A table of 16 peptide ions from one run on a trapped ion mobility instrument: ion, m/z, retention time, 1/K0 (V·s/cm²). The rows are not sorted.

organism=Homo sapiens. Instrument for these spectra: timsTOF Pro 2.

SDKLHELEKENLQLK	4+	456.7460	48.6	0.798
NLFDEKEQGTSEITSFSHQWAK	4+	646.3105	71.9	0.944
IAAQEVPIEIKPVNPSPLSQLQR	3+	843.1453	78.8	0.986
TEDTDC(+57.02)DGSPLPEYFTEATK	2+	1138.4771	74.5	1.223
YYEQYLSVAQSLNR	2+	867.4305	73.3	1.115
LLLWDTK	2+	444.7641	69.2	0.826
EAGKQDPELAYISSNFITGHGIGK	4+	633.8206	75.8	0.945
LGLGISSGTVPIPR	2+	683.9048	75.7	1.038
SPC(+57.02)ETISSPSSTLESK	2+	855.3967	48.8	1.093
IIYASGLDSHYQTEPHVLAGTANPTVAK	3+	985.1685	63.5	1.141
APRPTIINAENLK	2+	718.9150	49.1	1.034
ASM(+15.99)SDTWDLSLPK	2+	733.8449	69.8	1.022
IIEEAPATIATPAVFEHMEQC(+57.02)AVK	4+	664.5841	83.2	0.945
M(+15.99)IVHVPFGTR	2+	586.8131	53.4	0.939
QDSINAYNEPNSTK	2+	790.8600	35.8	1.036
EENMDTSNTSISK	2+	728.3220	33.0	0.998